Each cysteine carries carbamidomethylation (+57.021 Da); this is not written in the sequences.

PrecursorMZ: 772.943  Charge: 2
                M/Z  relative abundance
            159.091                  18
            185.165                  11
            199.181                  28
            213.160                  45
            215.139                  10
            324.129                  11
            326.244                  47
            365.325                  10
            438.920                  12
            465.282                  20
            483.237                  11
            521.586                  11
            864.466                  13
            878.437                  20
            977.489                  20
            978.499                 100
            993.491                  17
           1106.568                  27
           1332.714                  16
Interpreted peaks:
m/z 978.50: y9+
m/z 326.24: b3+
m/z 213.16: b2+
m/z 1106.57: y10+
m/z 1332.71: y12+
m/z 864.47: y8+
m/z 185.17: a2+
Matches:
1) VLLLQNGNFNTAIK	90%
Modified residues: none | Molecular formula: C70H117N19O20 | Intensity explained: 58% | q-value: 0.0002

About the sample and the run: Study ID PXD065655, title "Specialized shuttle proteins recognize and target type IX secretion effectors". Sampled organism(s): Flavobacterium johnsoniae. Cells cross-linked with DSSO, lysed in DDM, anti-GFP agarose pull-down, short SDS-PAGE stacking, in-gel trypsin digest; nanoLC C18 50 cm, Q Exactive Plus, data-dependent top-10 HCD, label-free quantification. Sample details: strain: CJ1827 (streptomycin-resistant derivative of ATCC 17061); material: cell lysate; medium: Casitone Yeast Extract (CYE); extract: anti-GFP co-immunoprecipitation after DSSO cross-linking. For digestion, trypsin was used. Instrument | Q Exactive Plus. Note that fragments of known charge are reported as if singly charged.